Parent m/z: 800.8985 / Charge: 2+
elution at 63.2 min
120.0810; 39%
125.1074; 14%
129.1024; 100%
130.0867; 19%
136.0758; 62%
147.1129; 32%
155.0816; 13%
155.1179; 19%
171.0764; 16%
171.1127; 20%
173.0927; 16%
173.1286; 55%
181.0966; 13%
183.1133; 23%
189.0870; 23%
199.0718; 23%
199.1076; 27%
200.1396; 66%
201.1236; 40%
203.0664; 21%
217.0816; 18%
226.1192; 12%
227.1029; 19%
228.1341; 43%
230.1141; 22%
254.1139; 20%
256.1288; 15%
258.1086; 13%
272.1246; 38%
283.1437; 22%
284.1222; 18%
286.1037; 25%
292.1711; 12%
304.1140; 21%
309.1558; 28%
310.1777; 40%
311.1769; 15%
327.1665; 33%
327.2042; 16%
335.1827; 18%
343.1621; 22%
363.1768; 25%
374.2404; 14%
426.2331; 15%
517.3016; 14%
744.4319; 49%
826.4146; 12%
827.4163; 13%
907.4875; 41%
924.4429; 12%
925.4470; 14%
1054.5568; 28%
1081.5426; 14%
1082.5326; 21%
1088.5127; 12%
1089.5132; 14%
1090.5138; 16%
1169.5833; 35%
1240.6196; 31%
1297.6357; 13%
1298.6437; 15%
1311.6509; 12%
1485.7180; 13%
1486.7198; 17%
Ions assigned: 120.08 = imm(F) | 129.10 = y1-H2O | 130.09 = y1-NH3 | 136.08 = imm(Y) | 147.11 = y1 | 171.08 = b2-H2O | 189.09 = b2 | 228.13 = GGL internal | 258.11 = AAD internal | 272.12 = b3-H2O | 343.16 = b4-H2O | 374.24 = y3 | 517.30 = y4 | 744.43 = y7 | 907.49 = y8 | 1054.56 = y9 | 1169.58 = y10 | 1240.62 = y11 | 1311.65 = y12
Leading candidate: STTAADFYGGLE(me)NLK
Confidence: fairly high
Modified residues: methylation on E12
Formula: C71H109N17O25
Precursor mass error: +2.7 ppm
Share of listed intensity explained: 40%
Backbone bonds with an ion: 10 of 14
Neutral mass: 1599.782 Da
Order not fixed by the main ion series: S1-T2, G9-L11, N13-L14

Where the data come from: The material is from Maribacter sp. MAR_2009_72. Sample details: strain: MAR_2009_72 (DSM 29384); material: cells; medium: HaHa_100V with 0.3 g/L casamino acids; treatment: galactose; dose: 2 g/L; time: harvest at OD600 0.25. Proteolytic enzyme: trypsin. Run on Q Exactive HF, fragmented with HCD.